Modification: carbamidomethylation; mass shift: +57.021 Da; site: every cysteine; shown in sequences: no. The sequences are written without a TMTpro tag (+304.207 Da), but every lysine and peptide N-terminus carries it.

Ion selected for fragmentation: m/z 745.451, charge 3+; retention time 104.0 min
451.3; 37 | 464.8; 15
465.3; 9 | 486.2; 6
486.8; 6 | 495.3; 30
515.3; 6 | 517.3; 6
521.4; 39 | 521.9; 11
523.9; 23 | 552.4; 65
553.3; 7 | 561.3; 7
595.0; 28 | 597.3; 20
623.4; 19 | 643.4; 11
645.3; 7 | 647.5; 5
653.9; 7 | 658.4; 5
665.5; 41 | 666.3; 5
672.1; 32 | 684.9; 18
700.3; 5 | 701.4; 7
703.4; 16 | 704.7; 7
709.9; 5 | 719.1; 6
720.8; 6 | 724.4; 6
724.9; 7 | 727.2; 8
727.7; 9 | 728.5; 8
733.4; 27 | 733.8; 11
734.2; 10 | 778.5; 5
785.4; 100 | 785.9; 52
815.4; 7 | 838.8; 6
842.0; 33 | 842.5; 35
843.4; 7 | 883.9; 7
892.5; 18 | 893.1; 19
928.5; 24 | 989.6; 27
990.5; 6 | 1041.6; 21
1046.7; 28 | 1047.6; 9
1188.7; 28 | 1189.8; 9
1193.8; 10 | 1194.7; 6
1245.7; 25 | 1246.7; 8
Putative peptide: GEPLGGLLFGPNLLTK (secure)
Elemental formula: C92[13C]14H174N20[15N]4O27 | Explained intensity: 68% | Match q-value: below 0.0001 | Protein: ABC transporter substrate-binding protein (KY5_5328c, A0A291QFQ4) | Location: 264-279 | Precursor neutral mass: 2233.331 Da | Order not fixed by the main ion series: G1-L4
Assignments: 451.3 y1; 464.8 b7 2+; 495.3 y6 2+; 521.4 b8 2+; 523.9 y7 2+; 552.4 y2; 553.3 y2 M+1; 595.0 b9 2+; 597.3 y8 2+; 623.4 b10 2+; 647.5 y3-H2O; 653.9 y9 2+; 665.5 y3; 666.3 y3 M+1; 672.1 b11 2+; 701.4 b4; 778.5 y4; 785.4 b13 2+; 815.4 b6; 842.0 b14 2+; 892.5 y5 or b15 2+; 928.5 b7; 989.6 y6; 990.5 y6 M+1; 1041.6 b8; 1046.7 y7; 1047.6 y7 M+1; 1188.7 b9; 1189.8 b9 M+1; 1193.8 y8; 1194.7 y8 M+1; 1245.7 b10; 1246.7 b10 M+1

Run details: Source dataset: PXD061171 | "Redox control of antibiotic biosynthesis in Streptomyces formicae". Organism(s): Streptomyces formicae. Sample details: material: whole-cell biomass; medium: SFM agar; time: 5 days growth. The proteins had been digested by trypsin. Instrument and fragmentation method: Orbitrap Eclipse, CID. Fragments were measured at unit resolution, so match them within 0.5 m/z.